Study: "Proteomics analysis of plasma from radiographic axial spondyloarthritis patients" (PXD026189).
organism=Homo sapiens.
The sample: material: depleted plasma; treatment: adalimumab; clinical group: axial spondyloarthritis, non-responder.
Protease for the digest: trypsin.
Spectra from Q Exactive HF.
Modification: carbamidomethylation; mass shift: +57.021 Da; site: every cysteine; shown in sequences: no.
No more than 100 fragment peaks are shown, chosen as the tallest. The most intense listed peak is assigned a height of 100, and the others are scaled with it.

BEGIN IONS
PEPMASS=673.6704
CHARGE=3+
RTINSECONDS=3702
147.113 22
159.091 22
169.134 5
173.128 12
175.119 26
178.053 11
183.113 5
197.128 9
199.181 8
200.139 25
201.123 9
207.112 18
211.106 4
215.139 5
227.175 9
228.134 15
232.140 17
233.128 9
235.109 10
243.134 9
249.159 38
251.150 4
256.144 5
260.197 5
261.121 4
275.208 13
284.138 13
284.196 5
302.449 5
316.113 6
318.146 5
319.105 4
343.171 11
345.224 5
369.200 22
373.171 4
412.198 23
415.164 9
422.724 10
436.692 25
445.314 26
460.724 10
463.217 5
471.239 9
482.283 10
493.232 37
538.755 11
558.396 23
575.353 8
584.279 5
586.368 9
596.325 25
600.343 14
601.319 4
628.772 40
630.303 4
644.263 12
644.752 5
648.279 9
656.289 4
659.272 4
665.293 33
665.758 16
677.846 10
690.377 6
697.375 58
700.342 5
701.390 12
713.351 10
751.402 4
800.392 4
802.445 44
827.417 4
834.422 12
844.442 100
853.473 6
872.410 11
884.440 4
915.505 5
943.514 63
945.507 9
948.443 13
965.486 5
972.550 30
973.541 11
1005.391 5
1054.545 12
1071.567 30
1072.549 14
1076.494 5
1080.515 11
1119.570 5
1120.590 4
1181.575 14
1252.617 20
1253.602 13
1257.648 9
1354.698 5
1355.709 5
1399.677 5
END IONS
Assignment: AKM[Oxidation]GNFPWQVFTNIHGR, probability 0.99
Modifications: oxidation on M3
Molecular formula: C92H135N27O23S
Calculated mass: 2017.9945 Da
Mass error: -2.5 ppm
Share of listed intensity explained: 40%
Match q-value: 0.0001
From protein: Complement C1r subcomponent (C1R, P00736)
Protein's organism: Homo sapiens
Neutral mass: 2017.989 Da
Order not shown by the fragments: A1-K2, M3-F6
Annotated peaks: 159.09 is W immonium | 175.12 is y1 | 183.11 is b2-NH3 | 200.14 is b2 | 232.14 is y2 | 233.13 is y4-NH3^2 | 319.11 is internal M[Oxidation]GN | 369.20 is y3 | 373.17 is b7-NH3^2 | 412.20 is internal PWQ | 422.72 is y7^2 | 482.28 is y4 | 538.76 is b9^2 | 596.33 is y5 | 648.28 is b6-NH3 | 677.85 is y11^2 | 697.38 is y6 | 827.42 is y7-NH3 | 844.44 is y7 | 884.44 is b8-CH4SO | 943.51 is y8 | 948.44 is b8 | 965.49 is y16-H2O^2 | 1054.55 is y9-NH3 | 1071.57 is y9 | 1076.49 is b9 | 1257.65 is y10 | 1354.70 is y11 | 1355.71 is y11 iso1